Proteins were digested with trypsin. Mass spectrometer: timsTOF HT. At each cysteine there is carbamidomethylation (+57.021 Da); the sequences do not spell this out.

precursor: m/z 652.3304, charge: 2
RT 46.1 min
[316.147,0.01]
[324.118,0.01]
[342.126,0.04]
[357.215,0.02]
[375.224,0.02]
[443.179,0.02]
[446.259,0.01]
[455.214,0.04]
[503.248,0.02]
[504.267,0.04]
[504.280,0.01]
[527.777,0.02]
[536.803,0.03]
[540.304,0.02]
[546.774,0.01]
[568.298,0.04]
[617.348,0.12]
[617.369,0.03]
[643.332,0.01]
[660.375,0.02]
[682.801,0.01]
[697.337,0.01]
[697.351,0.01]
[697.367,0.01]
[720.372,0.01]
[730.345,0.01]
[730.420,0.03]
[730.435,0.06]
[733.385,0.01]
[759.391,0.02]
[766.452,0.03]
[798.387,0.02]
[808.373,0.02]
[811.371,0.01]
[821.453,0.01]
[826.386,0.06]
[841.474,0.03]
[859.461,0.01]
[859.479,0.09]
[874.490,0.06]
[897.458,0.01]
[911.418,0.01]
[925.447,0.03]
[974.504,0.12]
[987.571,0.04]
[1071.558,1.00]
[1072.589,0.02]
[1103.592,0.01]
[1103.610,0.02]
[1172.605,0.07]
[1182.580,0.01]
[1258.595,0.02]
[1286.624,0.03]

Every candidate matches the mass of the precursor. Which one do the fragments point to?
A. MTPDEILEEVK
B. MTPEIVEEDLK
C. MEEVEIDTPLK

(A)
Number of matched b and y ions: 8 for A, 5 for B and 1 for C.

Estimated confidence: 0.99
Annotation: y9 at 1071.558 | y5 at 617.348 | y8 at 974.504 | y7 at 859.479 | y10 at 1172.605 | y6 at 730.435 | internal-PDEI at 455.214 | y4 at 504.267 | internal-PDEIL at 568.298 | y7-H2O at 841.474 | internal-TPDE at 443.179 | y3 at 375.224 | y3-H2O at 357.215 | internal-PDEILE at 697.337 | b8-H2O at 911.418